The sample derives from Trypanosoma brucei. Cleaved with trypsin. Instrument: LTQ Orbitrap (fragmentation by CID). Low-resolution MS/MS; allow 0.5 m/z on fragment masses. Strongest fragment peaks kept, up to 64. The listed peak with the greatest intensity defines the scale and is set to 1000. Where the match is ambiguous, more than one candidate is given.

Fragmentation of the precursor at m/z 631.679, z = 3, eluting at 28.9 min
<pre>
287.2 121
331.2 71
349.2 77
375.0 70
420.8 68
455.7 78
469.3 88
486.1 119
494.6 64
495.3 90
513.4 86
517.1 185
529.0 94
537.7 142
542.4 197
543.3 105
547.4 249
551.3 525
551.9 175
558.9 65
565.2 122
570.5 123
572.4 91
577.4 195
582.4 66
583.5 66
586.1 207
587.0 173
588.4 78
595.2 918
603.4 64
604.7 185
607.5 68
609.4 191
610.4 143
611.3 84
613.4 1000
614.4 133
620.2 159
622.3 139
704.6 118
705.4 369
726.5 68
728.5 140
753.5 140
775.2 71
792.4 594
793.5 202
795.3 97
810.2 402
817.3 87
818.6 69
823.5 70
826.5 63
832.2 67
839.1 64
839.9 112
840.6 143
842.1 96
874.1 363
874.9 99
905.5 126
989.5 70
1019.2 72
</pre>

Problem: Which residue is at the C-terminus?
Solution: Lysine (K)

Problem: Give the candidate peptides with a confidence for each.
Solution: KKQFTPEEISAM[Oxidation]VLQK
Posterior probability: 99%
Other possibilities: none

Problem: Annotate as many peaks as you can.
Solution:
b10^2+	595.2
y7	792.4
b9^2+	551.3
b14^2+	810.2
y6	705.4
b15^2+	874.1
y7 isotope	793.5
b9-H2O^2+	542.4
b13^2+	753.5
y8	905.5
y4-H2O	469.3
y10^2+	582.4

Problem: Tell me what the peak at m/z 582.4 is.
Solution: At m/z 582.4: y10^2+, corresponding to the last 10 residues (EEISAMVLQK), charge 2+.